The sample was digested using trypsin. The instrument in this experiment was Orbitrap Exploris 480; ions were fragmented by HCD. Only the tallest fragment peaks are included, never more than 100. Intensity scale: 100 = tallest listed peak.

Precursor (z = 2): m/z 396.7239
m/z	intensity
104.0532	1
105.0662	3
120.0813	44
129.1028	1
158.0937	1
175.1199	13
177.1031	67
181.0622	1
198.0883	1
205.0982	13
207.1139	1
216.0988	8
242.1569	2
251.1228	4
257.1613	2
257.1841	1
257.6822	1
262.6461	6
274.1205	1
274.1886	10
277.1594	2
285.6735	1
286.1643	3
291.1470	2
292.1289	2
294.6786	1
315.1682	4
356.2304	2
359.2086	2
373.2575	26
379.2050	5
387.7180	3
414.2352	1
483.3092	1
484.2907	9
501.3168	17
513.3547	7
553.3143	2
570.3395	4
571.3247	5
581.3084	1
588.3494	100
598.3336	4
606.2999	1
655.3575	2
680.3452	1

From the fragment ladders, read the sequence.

The neutral mass of the precursor (m/z 396.7239, 2+) is 791.433 Da.

y series (read from the C-terminus; start 19.018, water plus a proton):
y1 175.1199: +156.1021 = R
y2 274.1886: +99.0687 = V
y3 373.2575: +99.0689 = V
y4 501.3168: +128.0593 = Q
y5 588.3494: +87.0326 = S
Last y ion to MH+: 204.09 = a gap that may be F + G (this step gives no order)

Starting from a proton (1.007), the b series reads from the N-terminus:
b2 205.0982: +204.0909 = a gap that may be F + G (this step gives no order)
b3 292.1289: +87.0307 = S

Combined: {204.0909}SQVVR. These steps give only the mass of each gap.

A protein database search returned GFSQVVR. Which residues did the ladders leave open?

Gap 204.0909 -> GF (204.090)
Its calculated mass is 791.429 Da, and the precursor gives 791.433.

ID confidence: 99%
Peak annotations:
  588.3494 y5
  177.1031 a2
  120.0813 immonium F
  373.2575 y3
  501.3168 y4
  205.0982 b2
  175.1199 y1
  274.1886 y2
  484.2907 y4-NH3
  216.0988 int SQ
  571.3247 y5-NH3
  315.1682 int SQV
  570.3395 y5-H2O
  286.1643 y5-NH3++
  387.7180 precursor-H2O++
  359.2086 y6-H2O++
  356.2304 y3-NH3
  257.1613 y2-NH3
  292.1289 b3
  274.1205 b3-H2O
  294.6786 y5++
  285.6735 y5-H2O++
  198.0883 int SQ-H2O
  158.0937 y1-NH3
  483.3092 y4-H2O
  414.2352 int SQVV